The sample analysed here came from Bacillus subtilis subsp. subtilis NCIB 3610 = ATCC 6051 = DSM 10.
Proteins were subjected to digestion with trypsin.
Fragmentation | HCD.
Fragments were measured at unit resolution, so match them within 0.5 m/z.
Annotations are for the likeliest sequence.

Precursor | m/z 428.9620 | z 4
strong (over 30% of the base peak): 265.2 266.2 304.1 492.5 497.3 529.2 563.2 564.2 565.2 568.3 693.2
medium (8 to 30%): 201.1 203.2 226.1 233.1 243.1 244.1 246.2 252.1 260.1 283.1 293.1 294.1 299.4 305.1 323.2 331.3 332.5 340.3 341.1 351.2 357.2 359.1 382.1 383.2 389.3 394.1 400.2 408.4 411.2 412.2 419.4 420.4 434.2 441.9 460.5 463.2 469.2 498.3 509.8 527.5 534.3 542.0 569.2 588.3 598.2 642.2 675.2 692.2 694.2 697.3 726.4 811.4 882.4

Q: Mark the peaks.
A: 246.2 = y2, 497.3 = y5, 568.3 = y6, 697.3 = y7, 811.4 = y8, 400.2 = b4, 529.2 = b5, 265.2 = b5^2+, 642.2 = b6, 283.1 = b3-H2O, 382.1 = b4-H2O, 564.2 = b10-H2O^2+, 498.3 = y5 isotope, 569.2 = y6 isotope

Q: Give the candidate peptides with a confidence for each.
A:
1) DGKVEIEMNEAGGHVK (0.99)